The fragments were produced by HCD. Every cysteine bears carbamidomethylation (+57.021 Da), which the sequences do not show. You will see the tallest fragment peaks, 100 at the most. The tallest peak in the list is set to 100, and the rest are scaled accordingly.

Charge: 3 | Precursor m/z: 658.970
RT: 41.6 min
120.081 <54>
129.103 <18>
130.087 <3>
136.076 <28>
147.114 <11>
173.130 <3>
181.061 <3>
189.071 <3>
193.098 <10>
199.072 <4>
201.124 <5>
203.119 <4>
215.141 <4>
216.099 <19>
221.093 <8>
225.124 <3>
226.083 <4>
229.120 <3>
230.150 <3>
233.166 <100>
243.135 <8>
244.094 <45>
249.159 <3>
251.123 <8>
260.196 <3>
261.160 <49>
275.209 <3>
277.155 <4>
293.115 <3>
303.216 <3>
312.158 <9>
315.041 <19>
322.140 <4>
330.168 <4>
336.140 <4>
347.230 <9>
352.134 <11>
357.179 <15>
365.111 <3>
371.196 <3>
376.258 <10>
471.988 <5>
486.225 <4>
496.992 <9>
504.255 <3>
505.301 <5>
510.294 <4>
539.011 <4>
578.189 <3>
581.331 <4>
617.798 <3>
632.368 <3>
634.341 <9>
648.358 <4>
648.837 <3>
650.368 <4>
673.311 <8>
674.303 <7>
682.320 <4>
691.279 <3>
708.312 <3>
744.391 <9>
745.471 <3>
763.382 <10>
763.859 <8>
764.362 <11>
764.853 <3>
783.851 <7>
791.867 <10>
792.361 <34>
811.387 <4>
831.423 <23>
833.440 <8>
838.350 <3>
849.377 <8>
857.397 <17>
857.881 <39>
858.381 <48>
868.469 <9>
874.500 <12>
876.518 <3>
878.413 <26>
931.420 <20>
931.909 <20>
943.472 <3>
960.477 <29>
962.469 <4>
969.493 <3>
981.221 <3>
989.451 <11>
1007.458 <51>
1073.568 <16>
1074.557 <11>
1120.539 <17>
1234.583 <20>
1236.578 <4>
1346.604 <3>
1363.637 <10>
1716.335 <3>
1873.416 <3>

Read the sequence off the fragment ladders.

With m/z 658.970 and charge 3+, the precursor has a neutral mass of 1973.888 Da.

y-ion series, C-terminus onward, starting at 19.018 (water plus a proton):
y1 147.114: +128.096 = K
y2 275.209: +128.095 = K
y3 376.258: +101.049 = T
y4 505.301: +129.043 = E
y5 634.341: +129.040 = E
y6 763.382: +129.041 = E
y7 878.413: +115.031 = D
y8 1007.458: +129.045 = E
y9 1120.539: +113.081 = L/I
y10 1234.583: +114.044 = N
y11 1363.637: +129.054 = tentatively E
Interval from the last y ion to the full peptide (MH+): 611.26 = a gap of unknown composition

Result: [611.26 Da][129.054 Da]NLEDEEETKK, incomplete where a mass is shown. Each L may be isoleucine.

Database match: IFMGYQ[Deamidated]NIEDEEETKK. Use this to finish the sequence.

611.26 = IFMGY (calculated 611.278)
129.054 = Q[Deamidated] (calculated 129.043)
Its calculated mass is 1973.893 Da, and the precursor gives 1973.888.

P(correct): 0.90
Identified fragments: 120.081 is immonium F | 129.103 is y1-18 | 130.087 is y1-17 | 136.076 is immonium Y | 147.114 is y1 | 189.071 is internal MG | 193.098 is internal GY-28 | 215.141 is internal IE-28 | 216.099 is internal Q[Deamidated]N-28 | 221.093 is internal GY | 225.124 is internal IE-18 | 230.150 is internal TK | 233.166 is a2 | 243.135 is internal IE | 244.094 is internal Q[Deamidated]N | 261.160 is b2 | 275.209 is y2 | 293.115 is internal YQ[Deamidated] | 336.140 is internal FMG | 352.134 is internal MGY | 357.179 is internal Q[Deamidated]NI | 376.258 is y3 | 486.225 is internal Q[Deamidated]NIE | 505.301 is y4 | 617.798 is y10(2+) | 634.341 is y5 | 673.311 is y11-18(2+) | 682.320 is y11(2+) | 763.382 is y6 | 763.859 is y12(2+) | 764.362 is y12(2+)+i | 783.851 is y13-17(2+) | 792.361 is y13(2+) | 838.350 is b7-17 | 849.377 is y14-17(2+) | 857.881 is y14(2+) | 858.381 is y14(2+)+i | 878.413 is y7 | 931.420 is y15(2+) | 989.451 is y8-18 | 1007.458 is y8 | 1120.539 is y9 | 1234.583 is y10 | 1346.604 is y11-17 | 1363.637 is y11